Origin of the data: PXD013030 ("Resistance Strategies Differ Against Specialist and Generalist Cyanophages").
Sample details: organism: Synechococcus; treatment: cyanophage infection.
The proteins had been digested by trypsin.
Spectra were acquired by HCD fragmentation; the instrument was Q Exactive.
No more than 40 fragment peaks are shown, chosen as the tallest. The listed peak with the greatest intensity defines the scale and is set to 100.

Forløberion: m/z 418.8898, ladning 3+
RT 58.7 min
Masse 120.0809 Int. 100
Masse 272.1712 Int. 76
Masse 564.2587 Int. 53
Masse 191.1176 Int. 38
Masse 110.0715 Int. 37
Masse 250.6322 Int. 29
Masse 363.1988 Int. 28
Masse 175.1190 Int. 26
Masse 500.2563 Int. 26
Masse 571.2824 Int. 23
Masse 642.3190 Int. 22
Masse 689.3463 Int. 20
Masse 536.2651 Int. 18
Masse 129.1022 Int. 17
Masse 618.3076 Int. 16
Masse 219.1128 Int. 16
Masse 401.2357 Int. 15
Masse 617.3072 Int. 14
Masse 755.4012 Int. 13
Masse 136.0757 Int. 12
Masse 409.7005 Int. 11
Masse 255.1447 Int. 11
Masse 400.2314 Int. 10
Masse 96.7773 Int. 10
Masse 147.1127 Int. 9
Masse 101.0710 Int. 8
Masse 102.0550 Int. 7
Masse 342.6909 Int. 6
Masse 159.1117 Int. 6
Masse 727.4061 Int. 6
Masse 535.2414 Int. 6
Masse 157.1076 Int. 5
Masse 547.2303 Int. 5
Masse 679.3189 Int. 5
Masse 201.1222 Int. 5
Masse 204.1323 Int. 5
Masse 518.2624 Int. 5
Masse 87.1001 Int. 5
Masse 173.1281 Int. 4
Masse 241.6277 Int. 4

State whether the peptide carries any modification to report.
No, none to report.

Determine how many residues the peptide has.
Number of residues: 11.

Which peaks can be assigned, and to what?
imm H = 110.0715 | y4(2+) = 250.6322 | y3 = 363.1988 | y1 = 175.1190 | y4 = 500.2563 | b5 = 571.2824 | b6 = 642.3190 | b7 = 755.4012 | imm E = 102.0550 | y6(2+) = 342.6909 | a7 = 727.4061 | y1-18 = 157.1076 | y4-18(2+) = 241.6277

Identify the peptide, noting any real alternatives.
- ARVEDALHSTR (confidence 99%)

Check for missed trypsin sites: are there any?
No cut occurred after R2, so the count is 1.